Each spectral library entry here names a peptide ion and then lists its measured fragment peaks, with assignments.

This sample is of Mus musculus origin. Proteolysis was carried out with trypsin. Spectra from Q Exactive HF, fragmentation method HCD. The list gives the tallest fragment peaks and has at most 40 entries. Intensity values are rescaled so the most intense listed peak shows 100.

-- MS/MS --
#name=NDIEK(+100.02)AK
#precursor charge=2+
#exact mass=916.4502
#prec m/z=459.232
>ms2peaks
813.397 <13>
803.412 <18> = y6
732.356 <21>
688.388 <49> = y5
603.310 <29>
575.304 <100> = y4
557.294 <47> = y4-H2O
475.286 <13>
474.268 <22>
471.245 <17> = IEK(+100.02) internal
446.261 <59> = y3
358.160 <16> = EK(+100.02) internal
346.245 <13>
343.160 <17> = b3
340.150 <18> = EK(+100.02)-H2O internal
309.108 <18>
298.140 <14>
281.112 <27>
230.077 <93> = b2
218.150 <58> = y2
217.428 <20>
217.402 <16>
213.050 <15> = b2-NH3
202.082 <52> = a2
201.123 <32> = y2-NH3
187.071 <29>
185.056 <26>
184.097 <92>
184.072 <43>
175.119 <36>
167.044 <14>
159.076 <70>
157.061 <18>
147.113 <35> = y1
143.118 <17>
143.045 <14>
130.086 <23> = y1-NH3
129.102 <49> = y1-H2O
110.072 <18>
102.055 <16> = immonium E
Assignment confidence: near certain, 99%

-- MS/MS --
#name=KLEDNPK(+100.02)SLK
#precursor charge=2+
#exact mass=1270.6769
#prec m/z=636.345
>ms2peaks
1143.590 <13> = y9
1030.503 <17> = y8
1012.491 <5> = b8
930.484 <3>
901.463 <7> = y7
786.433 <9> = y6
714.377 <5>
673.394 <3>
672.399 <14> = y5
627.834 <6> = precursor-NH3^2+
605.253 <4>
586.841 <4>
586.346 <7>
583.271 <4> = b5-NH3
486.256 <7> = b4
413.202 <4> = PK(+100.02)S internal
395.191 <4> = PK(+100.02)S-H2O internal
371.229 <5> = b3
353.218 <3> = b3-H2O
347.228 <12> = y3
326.171 <6> = PK(+100.02) internal
260.197 <8> = y2
242.186 <8> = b2
232.141 <6>
225.159 <4> = b2-NH3
224.176 <6> = b2-H2O
216.708 <9>
197.164 <12>
184.096 <23>
175.119 <6>
157.134 <3>
156.077 <5>
147.113 <21> = y1
136.075 <4>
130.086 <12> = y1-NH3
129.102 <100> = y1-H2O
120.081 <3>
110.071 <19>
102.055 <4> = immonium E
101.108 <6> = a1
Assignment confidence: near certain, 99%